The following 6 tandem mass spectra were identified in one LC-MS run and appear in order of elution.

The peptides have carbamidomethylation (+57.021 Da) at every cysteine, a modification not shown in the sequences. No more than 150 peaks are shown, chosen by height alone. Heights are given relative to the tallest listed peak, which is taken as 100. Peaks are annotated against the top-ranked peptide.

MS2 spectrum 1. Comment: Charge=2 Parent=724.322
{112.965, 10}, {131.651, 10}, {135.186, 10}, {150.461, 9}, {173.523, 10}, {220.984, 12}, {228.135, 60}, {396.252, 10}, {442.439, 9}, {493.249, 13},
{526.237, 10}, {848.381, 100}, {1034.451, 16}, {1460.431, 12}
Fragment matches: y5 493.249, y8 +PEE 848.381, y10 +GE 1034.451, b2 +IN 228.135
Best hit: INADGEPEEGMASK
Confidence in the match: 90%
Bond coverage: 4 of 13; Protein's organism: Bacillus subtilis

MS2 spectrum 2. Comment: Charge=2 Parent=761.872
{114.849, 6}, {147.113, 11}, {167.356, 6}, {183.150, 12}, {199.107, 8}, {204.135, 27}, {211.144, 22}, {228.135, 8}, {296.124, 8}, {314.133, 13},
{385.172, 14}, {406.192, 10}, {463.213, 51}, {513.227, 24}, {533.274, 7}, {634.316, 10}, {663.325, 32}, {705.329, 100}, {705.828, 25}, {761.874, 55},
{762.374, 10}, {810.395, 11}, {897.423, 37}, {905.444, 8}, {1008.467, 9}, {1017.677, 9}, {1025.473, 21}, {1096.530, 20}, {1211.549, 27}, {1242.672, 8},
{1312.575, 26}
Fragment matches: y1 +K 147.113, y2 +G 204.135, y4 +SD 406.192, y5 +G 463.213, y7 +SI 663.325, y8 +F 810.395, y9 +S 897.423, y10 +Q 1025.473, y11 +A 1096.530, y12 +D 1211.549, y13 +T 1312.575, y14++ +P 705.329, b2 +IP 211.144, y10-NH3 1008.467, a2 183.150, parent++ 761.874, internal PT 199.107, internal PTD-H2O 296.124, internal PTD 314.133, internal PTDA 385.172, internal PTDAQ 513.227, y14++ isotope 705.828, parent++ isotope 762.374
Best hit: IPTDAQSFSIGSDGK
Confidence in the match: 99%
Bond coverage: 12 of 14; Protein's organism: Bacillus subtilis

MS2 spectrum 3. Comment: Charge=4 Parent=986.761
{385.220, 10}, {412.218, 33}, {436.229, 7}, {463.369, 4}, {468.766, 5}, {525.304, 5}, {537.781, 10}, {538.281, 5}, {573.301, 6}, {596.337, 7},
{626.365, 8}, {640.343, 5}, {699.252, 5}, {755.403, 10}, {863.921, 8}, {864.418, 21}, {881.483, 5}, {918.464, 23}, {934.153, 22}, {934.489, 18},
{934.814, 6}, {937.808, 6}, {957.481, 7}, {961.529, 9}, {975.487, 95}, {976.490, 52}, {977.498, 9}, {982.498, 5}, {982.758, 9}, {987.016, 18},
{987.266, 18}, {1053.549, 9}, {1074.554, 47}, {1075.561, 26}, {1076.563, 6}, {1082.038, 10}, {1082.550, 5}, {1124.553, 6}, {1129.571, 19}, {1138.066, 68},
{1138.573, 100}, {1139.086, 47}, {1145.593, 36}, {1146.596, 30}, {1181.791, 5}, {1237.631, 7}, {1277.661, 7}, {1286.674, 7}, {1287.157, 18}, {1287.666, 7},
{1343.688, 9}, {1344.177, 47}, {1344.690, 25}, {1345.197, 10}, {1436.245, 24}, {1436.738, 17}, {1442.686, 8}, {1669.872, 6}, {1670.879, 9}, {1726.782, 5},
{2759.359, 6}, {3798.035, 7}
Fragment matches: y3 +HTK 385.220, y5 +QI 626.365, y6 +E 755.403, y7 +Y 918.464, y8 +G 975.487, y9 +V 1074.554, y9++ 537.781, y10 +A 1145.593, y10++ 573.301, y15 1669.872, y38+++ 1277.661, b6 640.343, b8 +LQ 881.483, b15 1442.686, b18++ +ANV 863.921, b24++ 1138.066, b27++ +PTV 1286.674, b28++ +N 1343.688, b30+++ +LA 957.481, y26-NH3++ 1344.177, b24-NH3++ 1129.571, parent-NH3++++ 982.498, internal PTVN 412.218, internal PTVNL 525.304, internal PTVNLA 596.337, y9++ isotope 538.281, y8 isotope 976.490, y8 2nd isotope 977.498, y9 isotope 1075.561, y9 2nd isotope 1076.563, b24++ isotope 1138.573, y10 isotope 1146.596, y26-NH3++ isotope 1344.690, y26-NH3++ 2nd isotope 1345.197, y15 isotope 1670.879
Best hit: IGRPSELQTSGGGSDANVIAGHGIPTVNLAVGYEQIHTK
Confidence in the match: 90%
Bond coverage: 15 of 38; Protein's organism: Bacillus subtilis

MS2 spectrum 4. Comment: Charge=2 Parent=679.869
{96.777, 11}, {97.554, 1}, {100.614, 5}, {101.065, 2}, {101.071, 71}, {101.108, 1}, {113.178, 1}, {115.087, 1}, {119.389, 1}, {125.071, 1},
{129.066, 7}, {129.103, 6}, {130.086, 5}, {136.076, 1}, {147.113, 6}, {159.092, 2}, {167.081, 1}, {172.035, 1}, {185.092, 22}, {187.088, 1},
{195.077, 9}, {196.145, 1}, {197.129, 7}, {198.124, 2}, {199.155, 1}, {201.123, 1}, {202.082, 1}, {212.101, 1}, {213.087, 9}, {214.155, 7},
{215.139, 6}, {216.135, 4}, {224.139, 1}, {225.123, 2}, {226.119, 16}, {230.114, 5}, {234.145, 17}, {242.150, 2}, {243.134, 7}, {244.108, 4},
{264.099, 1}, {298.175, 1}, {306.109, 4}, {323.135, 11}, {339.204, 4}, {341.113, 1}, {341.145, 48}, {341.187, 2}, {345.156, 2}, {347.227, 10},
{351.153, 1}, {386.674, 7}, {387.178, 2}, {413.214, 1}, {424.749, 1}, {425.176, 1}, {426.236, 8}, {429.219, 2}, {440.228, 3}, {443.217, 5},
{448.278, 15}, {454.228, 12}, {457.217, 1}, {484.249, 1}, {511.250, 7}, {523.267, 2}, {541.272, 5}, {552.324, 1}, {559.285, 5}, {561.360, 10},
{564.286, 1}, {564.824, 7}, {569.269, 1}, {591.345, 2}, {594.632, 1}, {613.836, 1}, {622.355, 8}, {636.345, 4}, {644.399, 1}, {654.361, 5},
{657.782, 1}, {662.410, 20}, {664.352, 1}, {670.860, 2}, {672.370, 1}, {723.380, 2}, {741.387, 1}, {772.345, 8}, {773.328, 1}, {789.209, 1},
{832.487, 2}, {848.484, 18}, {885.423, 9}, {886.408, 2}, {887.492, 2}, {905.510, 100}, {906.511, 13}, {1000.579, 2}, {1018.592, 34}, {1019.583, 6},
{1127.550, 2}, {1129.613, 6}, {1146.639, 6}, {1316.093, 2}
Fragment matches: y1 +K 147.113, y2 +S 234.145, y3 +L 347.227, y4 +T 448.278, y5 +L 561.360, y6 +T 662.410, y7 +W 848.484, y7++ 424.749, y8 +G 905.510, y9 +I 1018.592, y10 +Q 1146.639, y11++ +P 622.355, b2 +DP 213.087, b3 +Q 341.145, b4 +I 454.228, b5 +G 511.250, y1-H2O 129.103, y1-NH3 130.086, y2-H2O 216.135, y6-H2O 644.399, y8-H2O 887.492, y9-H2O 1000.579, y10-NH3 1129.613, y10-H2O++ 564.824, y11-NH3++ 613.836, b2-H2O 195.077, b3-H2O 323.135, a2 185.092, a4 426.236, parent-H2O++ 670.860, internal TL-H2O 197.129, internal PQ-CO 198.124, internal LS 201.123, internal QI-CO 214.155, internal TL 215.139, internal PQ 226.119, internal QI 242.150, internal GW 244.108, internal PQI 339.204, internal GWT 345.156, imm Q 101.071, imm K 101.108, imm W 159.092, y8 isotope 906.511
Best hit: DPQIGWTLTLSK
Confidence in the match: 99%
Bond coverage: 11 of 11; Protein's organism: Bacillus subtilis

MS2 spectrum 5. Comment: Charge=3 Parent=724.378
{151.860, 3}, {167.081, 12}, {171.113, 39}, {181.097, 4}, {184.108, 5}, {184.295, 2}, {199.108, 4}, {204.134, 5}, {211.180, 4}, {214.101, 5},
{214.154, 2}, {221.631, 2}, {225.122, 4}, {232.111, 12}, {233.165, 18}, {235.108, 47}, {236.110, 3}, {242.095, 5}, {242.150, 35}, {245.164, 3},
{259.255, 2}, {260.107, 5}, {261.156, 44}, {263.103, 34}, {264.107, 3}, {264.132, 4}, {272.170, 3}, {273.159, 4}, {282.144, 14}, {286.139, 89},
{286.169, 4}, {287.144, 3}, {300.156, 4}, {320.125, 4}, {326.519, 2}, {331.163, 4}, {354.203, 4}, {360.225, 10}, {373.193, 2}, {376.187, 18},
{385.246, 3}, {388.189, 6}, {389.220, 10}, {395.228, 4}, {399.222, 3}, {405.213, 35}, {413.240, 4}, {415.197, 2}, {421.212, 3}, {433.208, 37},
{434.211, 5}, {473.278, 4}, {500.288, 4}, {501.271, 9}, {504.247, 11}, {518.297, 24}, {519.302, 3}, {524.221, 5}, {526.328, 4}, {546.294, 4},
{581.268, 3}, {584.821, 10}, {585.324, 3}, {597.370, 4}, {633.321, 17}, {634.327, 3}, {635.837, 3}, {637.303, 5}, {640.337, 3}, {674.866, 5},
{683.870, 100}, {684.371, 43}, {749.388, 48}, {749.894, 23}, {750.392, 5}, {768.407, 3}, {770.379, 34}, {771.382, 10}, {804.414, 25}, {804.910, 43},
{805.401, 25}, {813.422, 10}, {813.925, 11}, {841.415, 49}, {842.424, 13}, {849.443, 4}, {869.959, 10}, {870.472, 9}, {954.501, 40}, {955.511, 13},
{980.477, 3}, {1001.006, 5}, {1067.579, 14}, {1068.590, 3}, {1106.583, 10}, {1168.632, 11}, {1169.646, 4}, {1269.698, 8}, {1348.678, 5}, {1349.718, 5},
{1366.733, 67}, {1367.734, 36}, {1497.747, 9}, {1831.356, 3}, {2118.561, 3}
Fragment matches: y2 +GK 204.134, y3 +G 261.156, y4 +V 360.225, y6 +SA 518.297, y7 +D 633.321, y8 +H 770.379, y9 +A 841.415, y9++ 421.212, y10 +L 954.501, y11 +L 1067.579, y12 +T 1168.632, y12++ 584.821, y14 +PT 1366.733, y14++ 683.870, y15++ +M 749.388, y16++ +Q 813.422, y17++ +I 869.959, y19++ +DF 1001.006, b2 +GI 171.113, b3 +D 286.139, b4 +F 433.208, b5 +I 546.294, b7 +QM 805.401, y6-H2O 500.288, y6-NH3 501.271, y14-NH3 1349.718, y14-H2O++ 674.866, y16-H2O++ 804.414, y16-NH3++ 804.910, b4-H2O 415.197, a4 405.213, internal PT-H2O 181.097, internal PT 199.108, internal IQ-CO 214.154, internal QM-CO 232.111, internal DF-CO 235.108, internal IQ 242.150, internal QM 260.107, internal DF 263.103, internal PTT-H2O 282.144, internal PTT 300.156, internal IQM 373.193, internal IDF 376.187, internal FIQ 389.220, internal PTTL 413.240, internal DFIQ 504.247, internal DF-CO isotope 236.110, internal DF isotope 264.107, b3 isotope 287.144, b4 isotope 434.211, y6 isotope 519.302, y12++ isotope 585.324, y7 isotope 634.327, y14++ isotope 684.371, y15++ isotope 749.894, y15++ 2nd isotope 750.392, y8 isotope 771.382, y16++ isotope 813.925, y9 isotope 842.424, y10 isotope 955.511, y11 isotope 1068.590, y12 isotope 1169.646, y14 isotope 1367.734
Best hit: GIDFIQMPTTLLAHDSAVGGK
Confidence in the match: 99%
Bond coverage: 16 of 20; Protein's organism: Bacillus subtilis

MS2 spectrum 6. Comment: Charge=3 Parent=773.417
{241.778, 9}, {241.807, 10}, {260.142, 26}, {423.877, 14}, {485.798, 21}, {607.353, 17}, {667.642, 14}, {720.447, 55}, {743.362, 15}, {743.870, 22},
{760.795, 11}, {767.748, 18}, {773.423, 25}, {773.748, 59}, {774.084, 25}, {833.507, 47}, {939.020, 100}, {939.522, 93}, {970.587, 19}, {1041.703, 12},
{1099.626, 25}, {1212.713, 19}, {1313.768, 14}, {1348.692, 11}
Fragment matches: y5 607.353, y6 +L 720.447, y8 +HL 970.587, y8++ 485.798, y9 +E 1099.626, y10 +L 1212.713, y11 +T 1313.768, y16++ 939.020, b13++ 743.362, parent-NH3+++ 767.748, parent+++ 773.423, internal MK 260.142, b13++ isotope 743.870, y16++ isotope 939.522
Best hit: [Gln->pyro-Glu]-QAMKPDTIHTLEHLLAFTIR
Confidence in the match: 90%
Bond coverage: 8 of 19; Protein's organism: Bacillus subtilis

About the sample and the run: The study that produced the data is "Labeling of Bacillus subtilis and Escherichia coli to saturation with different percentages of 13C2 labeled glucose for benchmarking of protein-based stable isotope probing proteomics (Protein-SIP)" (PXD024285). The study's record names Escherichia coli and Bacillus subtilis subsp. subtilis 6051-HGW. Benchmark for protein-based stable isotope probing: Escherichia coli and Bacillus subtilis pure cultures were grown to saturation labeling with glucose in which 0 to 10% was replaced by single-carbon labeled 13C2 glucose (eight levels, triplicate cultures). Proteomes were measured to test algorithms estimating 13C content of peptides. The sample: strain: ATCC 6051; material: cells; medium: Bacillus minimal medium with glucose; treatment: glucose-2-13C labeling; dose: 0% 13C2 glucose (natural abundance). Protein cleavage by trypsin. Recorded with HCD fragmentation (instrument: Q Exactive Plus).